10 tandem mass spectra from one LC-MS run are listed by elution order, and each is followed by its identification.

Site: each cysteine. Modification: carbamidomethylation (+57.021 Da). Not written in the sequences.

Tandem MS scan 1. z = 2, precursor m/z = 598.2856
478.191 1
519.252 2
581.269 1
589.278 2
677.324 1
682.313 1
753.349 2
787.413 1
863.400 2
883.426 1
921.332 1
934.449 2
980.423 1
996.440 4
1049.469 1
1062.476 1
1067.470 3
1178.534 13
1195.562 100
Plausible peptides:
  KANEAYWADK	0.90
PTMs: none
Monoisotopic mass: 1194.5669 Da
Protein: 5-methyltetrahydropteroyltriglutamate--homocysteine S-methyltransferase (PDIGIT_LOCUS11456, A0A9W4XNT2)
Location: 20-29
Residues the ladder does not order: N3-E4
Fragment matches:
519.25 → y4
589.28 → precursor-H2O++
677.32 → b6
682.31 → y5
753.35 → y6
863.40 → b7
934.45 → b8
996.44 → y8
1049.47 → b9
1067.47 → y9
1195.56 → precursor

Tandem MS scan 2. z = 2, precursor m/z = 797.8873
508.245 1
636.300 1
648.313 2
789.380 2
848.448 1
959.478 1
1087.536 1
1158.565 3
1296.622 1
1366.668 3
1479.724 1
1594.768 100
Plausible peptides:
  DIAHAQLVEDQEAR	0.90
PTMs: none
Monoisotopic mass: 1593.7747 Da
Protein: Kinesin motor domain-containing protein (PDIGIT_LOCUS701, A0A9W4XDF8)
Location: 1619-1632
Residues the ladder does not order: L7-V8, E9-R14
Fragment matches:
508.25 → b5
636.30 → b6
648.31 → y11++
789.38 → precursor-NH3++
848.45 → b8
959.48 → y8
1087.54 → y9
1158.57 → y10
1366.67 → y12
1479.72 → y13
1594.77 → precursor

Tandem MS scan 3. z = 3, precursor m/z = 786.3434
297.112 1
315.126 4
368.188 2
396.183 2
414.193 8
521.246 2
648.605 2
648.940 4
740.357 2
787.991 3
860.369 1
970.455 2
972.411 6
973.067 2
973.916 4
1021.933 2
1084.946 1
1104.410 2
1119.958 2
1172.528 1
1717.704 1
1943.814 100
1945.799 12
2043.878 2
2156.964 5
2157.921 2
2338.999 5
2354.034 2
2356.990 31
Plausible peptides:
  EANVPEETDAEMAETPTETHR	0.90
PTMs: none
Monoisotopic mass: 2356.0125 Da
Protein: non-specific serine/threonine protein kinase (PDIGIT_LOCUS1161, A0A9W4U5P3)
Location: 813-833
Residues the ladder does not order: E1-A2, P5-E6, E7-E11, E14-T15, P16-R21
Fragment matches:
297.11 → b3-H2O
315.13 → b3
396.18 → b4-H2O
414.19 → b4
521.25 → y9++
740.36 → y6
970.46 → y8
972.41 → y17++
1021.93 → y18++
1172.53 → y10
1717.70 → y15
1943.81 → y17
2156.96 → y19
2356.99 → precursor

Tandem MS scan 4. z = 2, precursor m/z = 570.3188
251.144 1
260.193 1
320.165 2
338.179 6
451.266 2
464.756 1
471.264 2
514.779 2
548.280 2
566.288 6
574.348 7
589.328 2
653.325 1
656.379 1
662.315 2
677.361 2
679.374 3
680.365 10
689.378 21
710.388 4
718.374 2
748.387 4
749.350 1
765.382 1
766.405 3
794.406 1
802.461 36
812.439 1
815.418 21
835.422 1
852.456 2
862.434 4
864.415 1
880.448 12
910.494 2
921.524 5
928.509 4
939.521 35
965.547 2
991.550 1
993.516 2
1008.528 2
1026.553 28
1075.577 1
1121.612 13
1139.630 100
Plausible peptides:
  LSHLDLSNIK	0.99
PTMs: none
Monoisotopic mass: 1138.6346 Da
Protein: Uncharacterized protein (PDIGIT_LOCUS9159, A0A9W4UI10)
Location: 234-243
Residues the ladder does not order: I9-K10
Fragment matches:
260.19 → y2
338.18 → b3
451.27 → b4
548.28 → b5-H2O
566.29 → b5
574.35 → y5
679.37 → b6
689.38 → y6
748.39 → b7-H2O
766.41 → b7
802.46 → y7
852.46 → a8
862.43 → b8-H2O
880.45 → b8
939.52 → y8
1026.55 → y9
1139.63 → precursor

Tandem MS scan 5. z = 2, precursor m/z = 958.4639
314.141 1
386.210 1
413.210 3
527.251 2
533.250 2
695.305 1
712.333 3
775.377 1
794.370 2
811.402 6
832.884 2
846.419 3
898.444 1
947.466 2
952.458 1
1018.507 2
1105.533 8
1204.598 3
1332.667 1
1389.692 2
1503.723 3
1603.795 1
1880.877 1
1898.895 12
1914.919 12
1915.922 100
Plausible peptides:
  NQAVNGGAVSATAELEQEK	0.99
PTMs: none
Monoisotopic mass: 1914.9283 Da
Protein: Nuclear segregation protein (PDIGIT_LOCUS7696, A0A9W4UHY6)
Location: 465-483
Residues the ladder does not order: N1-A3, G7-A8, E14-L15, E16-K19
Fragment matches:
314.14 → b3
386.21 → y3-H2O
413.21 → b4
527.25 → b5
533.25 → y4
695.31 → b8-NH3
712.33 → b8
775.38 → y6
794.37 → b9-NH3
811.40 → b9
846.42 → y7
898.44 → b10
947.47 → y8
952.46 → b11-NH3
1018.51 → y9
1105.53 → y10
1204.60 → y11
1332.67 → y13
1389.69 → y14
1503.72 → y15
1915.92 → precursor

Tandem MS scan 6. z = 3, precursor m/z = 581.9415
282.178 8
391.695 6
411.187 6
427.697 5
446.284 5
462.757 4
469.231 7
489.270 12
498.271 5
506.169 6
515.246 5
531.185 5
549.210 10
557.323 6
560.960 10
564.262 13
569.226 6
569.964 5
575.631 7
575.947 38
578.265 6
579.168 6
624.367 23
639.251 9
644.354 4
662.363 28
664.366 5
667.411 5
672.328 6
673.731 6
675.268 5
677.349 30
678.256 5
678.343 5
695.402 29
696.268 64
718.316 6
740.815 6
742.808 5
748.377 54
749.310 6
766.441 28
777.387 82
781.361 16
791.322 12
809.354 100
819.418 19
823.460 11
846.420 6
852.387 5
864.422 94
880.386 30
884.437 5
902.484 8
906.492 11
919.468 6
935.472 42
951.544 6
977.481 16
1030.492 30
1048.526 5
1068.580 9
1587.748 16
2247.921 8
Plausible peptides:
  GHWEEGLASDSESIVK	0.90
PTMs: none
Monoisotopic mass: 1742.8111 Da
Protein: Mitochondrial carrier protein pet8 protein (PDIGIT_LOCUS1104, A0A9W4XDU7)
Location: 59-74
Residues the ladder does not order: G1-E5, S11-K16
Fragment matches:
557.32 → y5-H2O
575.95 → precursor-H2O+++
639.25 → b5
644.35 → y6-H2O
662.36 → y6
678.26 → b6-H2O
696.27 → b6
740.82 → b14-H2O++
777.39 → y7
781.36 → a7
809.35 → b7
846.42 → y8-H2O
852.39 → a8
864.42 → y8
880.39 → b8
935.47 → y9
1048.53 → y10
Another precursor seems to contribute: KGDLPLAAGTAALDQSSK [z=3] - b6 624.37, b7 695.40, y7 748.38, b8 766.44, y8 819.42, b9 823.46, y10 977.48

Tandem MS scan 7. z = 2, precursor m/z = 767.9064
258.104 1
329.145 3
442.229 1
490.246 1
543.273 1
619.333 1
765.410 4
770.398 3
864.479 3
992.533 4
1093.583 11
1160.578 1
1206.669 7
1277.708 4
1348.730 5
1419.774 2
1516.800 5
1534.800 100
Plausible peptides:
  DAAAITQVFKDEVK	0.99
PTMs: none
Monoisotopic mass: 1533.8039 Da
Protein: J domain-containing protein (PDIGIT_LOCUS13171, A0A9W4URB0)
Location: 414-427
Residues the ladder does not order: F9-K10, E12-K14
Fragment matches:
258.10 → b3
329.15 → b4
442.23 → b5
490.25 → y4
543.27 → b6
765.41 → y6
770.40 → b8
864.48 → y7
992.53 → y8
1093.58 → y9
1160.58 → b11
1206.67 → y10
1277.71 → y11
1348.73 → y12
1419.77 → y13
1534.80 → precursor

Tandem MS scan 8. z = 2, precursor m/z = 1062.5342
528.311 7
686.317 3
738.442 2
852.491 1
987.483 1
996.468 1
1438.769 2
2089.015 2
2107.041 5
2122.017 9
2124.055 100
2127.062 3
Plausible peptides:
  NGSAIDQPVNFENPIPLNGK	0.90
PTMs: none
Monoisotopic mass: 2123.0647 Da
Protein: Fatty acid synthase subunit beta (PDIGIT_LOCUS13349, A0A9W4UNV6)
Location: 1542-1561
Residues the ladder does not order: N1-Q7, P8-N10, F11-E12, P14-I15, P16-K20
Fragment matches:
528.31 → y5
686.32 → b7
738.44 → y7
852.49 → y8
996.47 → b10
1438.77 → y13
2124.06 → precursor

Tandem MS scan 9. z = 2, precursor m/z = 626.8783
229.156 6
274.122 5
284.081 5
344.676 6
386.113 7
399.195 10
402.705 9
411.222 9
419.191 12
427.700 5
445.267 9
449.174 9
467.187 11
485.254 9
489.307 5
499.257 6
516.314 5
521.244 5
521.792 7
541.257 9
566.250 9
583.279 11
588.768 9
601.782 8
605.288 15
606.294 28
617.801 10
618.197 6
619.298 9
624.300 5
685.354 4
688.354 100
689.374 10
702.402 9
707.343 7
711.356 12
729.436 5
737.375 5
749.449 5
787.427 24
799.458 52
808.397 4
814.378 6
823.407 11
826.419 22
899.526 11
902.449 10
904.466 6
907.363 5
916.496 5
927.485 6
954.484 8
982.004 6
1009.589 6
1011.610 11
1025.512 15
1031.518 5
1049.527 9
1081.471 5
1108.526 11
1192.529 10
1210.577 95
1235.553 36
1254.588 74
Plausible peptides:
  LQIVPVESIVR	0.90
PTMs: none
Monoisotopic mass: 1251.7551 Da
Protein: Phosphoribosylaminoimidazole-succinocarboxamide synthase (PDIGIT_LOCUS8902, A0A9W4UJ45)
Location: 194-204
Residues the ladder does not order: L1-Q2, I3-V4, V6-R11
Fragment matches:
702.40 → y6
799.46 → y7
1011.61 → y9

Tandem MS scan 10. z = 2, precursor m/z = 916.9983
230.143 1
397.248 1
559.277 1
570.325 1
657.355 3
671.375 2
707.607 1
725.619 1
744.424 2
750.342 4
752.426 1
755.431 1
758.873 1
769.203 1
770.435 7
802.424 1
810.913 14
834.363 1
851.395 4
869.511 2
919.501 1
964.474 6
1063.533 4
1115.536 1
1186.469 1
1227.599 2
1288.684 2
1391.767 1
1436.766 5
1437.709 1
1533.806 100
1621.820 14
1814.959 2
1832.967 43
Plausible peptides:
  LVSPPLYVLTSQCLDK	0.90
PTMs: only the fixed ones
Monoisotopic mass: 1831.9754 Da
Protein: Eukaryotic translation initiation factor 2 subunit alpha (PDIGIT_LOCUS4385, A0A9W4XSN6)
Location: 222-237
Residues the ladder does not order: L1-V2, P5-Y7, S11-K16
Fragment matches:
397.25 → b4
570.33 → PPLYV internal
750.34 → y6
752.43 → b7-H2O
770.44 → b7
810.91 → y14++
834.36 → y7-NH3
851.40 → y7
869.51 → b8
964.47 → y8
1063.53 → y9
1436.77 → y12
1533.81 → y13
1832.97 → precursor

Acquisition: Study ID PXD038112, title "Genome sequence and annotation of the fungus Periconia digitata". Biological source: Periconia digitata. Proteomic data were generated to support genome annotation of the fungus Periconia digitata, grown in several liquid media. Mycelium proteins were extracted sequentially with different buffers and analysed by LC-MS/MS. Conditions of this sample: strain: Y3 (CNCM I-4278); material: mycelium. Enzymatic digestion was performed using trypsin. Which instrument? timsTOF Pro.